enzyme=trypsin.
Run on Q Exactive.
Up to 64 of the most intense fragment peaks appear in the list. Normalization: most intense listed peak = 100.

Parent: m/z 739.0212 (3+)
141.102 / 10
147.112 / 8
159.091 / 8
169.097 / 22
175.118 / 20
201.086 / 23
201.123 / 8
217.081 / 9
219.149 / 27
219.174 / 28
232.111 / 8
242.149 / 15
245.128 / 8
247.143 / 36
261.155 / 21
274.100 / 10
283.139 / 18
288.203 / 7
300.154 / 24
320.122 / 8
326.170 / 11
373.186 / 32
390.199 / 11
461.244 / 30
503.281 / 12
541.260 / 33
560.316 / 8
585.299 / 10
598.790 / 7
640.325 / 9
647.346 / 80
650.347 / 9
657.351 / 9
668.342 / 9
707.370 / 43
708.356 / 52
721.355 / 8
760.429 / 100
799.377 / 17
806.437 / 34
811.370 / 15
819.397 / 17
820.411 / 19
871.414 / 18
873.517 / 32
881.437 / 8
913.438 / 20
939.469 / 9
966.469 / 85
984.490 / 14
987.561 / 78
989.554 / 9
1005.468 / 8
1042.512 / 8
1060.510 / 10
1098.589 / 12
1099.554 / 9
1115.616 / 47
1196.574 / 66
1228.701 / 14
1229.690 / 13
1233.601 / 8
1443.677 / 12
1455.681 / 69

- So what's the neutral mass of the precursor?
  Neutral mass = 3 × (m/z − 1.00728) = 2214.042 Da.

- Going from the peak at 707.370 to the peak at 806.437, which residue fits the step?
  Delta = 99.067; match: valine (V) (residue mass 99.068).

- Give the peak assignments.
  y1+ +K 147.112; y3+ +GG 261.155; y4+ +E 390.199; y5+ +L 503.281; y6+ +F 650.347; y7+ +G 707.370; y8+ +V 806.437; y9+ +C(cam) 966.469; y18++ 939.469; b10+ 1005.468; b3-H2O+ 320.122

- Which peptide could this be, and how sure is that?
  SSYPGQITGNMIC(cam)VGFLEGGK 0.99

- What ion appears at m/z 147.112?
  The signal at m/z 147.112 is annotated y1+: the last residue (K), charge 1+.

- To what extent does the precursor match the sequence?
  Error -1.4 ppm vs. calculated m/z 739.0223.

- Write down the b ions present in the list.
  b10.